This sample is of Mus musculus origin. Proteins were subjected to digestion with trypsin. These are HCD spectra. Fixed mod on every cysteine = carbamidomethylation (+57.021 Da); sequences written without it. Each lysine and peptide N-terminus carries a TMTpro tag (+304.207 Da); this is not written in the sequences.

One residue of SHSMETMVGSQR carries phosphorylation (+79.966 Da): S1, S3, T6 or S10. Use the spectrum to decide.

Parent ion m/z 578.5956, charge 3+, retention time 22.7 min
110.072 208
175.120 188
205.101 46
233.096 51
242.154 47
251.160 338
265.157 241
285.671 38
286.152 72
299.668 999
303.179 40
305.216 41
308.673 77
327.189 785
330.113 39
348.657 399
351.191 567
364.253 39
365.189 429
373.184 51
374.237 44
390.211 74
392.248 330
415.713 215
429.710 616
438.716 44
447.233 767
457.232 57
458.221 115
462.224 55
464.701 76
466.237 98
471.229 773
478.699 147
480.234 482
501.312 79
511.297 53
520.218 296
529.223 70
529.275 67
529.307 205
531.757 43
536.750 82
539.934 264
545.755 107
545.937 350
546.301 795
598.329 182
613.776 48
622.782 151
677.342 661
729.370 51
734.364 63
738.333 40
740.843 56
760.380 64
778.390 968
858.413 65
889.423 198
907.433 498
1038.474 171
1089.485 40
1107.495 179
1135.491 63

The modification must be on S3, not on S1, to fit b2++ at 265.157, b1 at 392.248 and b2 at 529.307. For b3++ at 348.657, y7 at 778.390 and y8 at 907.433, S3 gives a match and placement on T6 gives none. Ion(s) y4 at 447.233, y5 at 546.301 and y7 at 778.390: match for S3, no match for S10. So it is S3: SHS[Phospho]METMVGSQR.

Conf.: firm, 99%
Peak assignments: {"imm. H": 110.07, "y1": 175.12, "internal TM-CO": 205.10, "internal TM": 233.10, "b2++": 265.16, "y2-NH3": 286.15, "b3-H3PO4++": 299.67, "y2": 303.18, "tag ion": 305.22, "b3++": 348.66, "a1": 364.25, "b4-H3PO4++": 365.19, "y3-NH3": 373.18, "y3": 390.21, "b1": 392.25, "b5-H3PO4++": 429.71, "y4": 447.23, "b5++": 478.70, "b6-H3PO4++": 480.23, "a2": 501.31, "b2-H2O": 511.30, "b6-H2O++": 520.22, "b6++": 529.22, "y5-NH3": 529.28, "b2": 529.31, "b7-H3PO4++": 545.76, "prec-H3PO4+++": 545.94, "y5": 546.30, "b3-H3PO4": 598.33, "y11-H3PO4++": 622.78, "y6": 677.34, "b4-H3PO4": 729.37, "y7-H2O": 760.38, "y7": 778.39, "b5-H3PO4": 858.41, "y8-H2O": 889.42, "y8": 907.43, "y9": 1038.47, "y10-H3PO4": 1107.50}